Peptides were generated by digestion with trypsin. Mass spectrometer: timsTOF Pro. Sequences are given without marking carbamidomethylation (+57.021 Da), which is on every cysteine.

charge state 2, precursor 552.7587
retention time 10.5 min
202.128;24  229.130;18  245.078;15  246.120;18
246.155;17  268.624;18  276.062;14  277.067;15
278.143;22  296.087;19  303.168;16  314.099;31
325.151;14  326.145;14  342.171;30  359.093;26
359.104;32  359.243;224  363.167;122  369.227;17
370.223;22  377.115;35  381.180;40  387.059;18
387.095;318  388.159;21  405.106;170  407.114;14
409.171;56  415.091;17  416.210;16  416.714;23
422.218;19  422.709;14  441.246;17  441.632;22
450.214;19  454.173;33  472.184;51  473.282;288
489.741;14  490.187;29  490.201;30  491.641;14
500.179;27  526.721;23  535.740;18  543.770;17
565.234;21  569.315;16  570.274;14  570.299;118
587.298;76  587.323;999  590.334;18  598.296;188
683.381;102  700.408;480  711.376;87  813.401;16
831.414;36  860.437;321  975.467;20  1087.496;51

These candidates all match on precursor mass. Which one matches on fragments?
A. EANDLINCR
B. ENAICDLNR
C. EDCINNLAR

C, i.e. EDCINNLAR.

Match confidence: 99%
Explained peaks:
y2-NH3	229.130
b2	245.078
y2	246.155
internal DC	276.062
y3	359.243
a3	377.115
b3-H2O	387.095
b3	405.106
y4	473.282
b4-H2O	500.179
y5-NH3	570.299
y5	587.323
y6-NH3	683.381
y6	700.408
y7	860.437
y8	975.467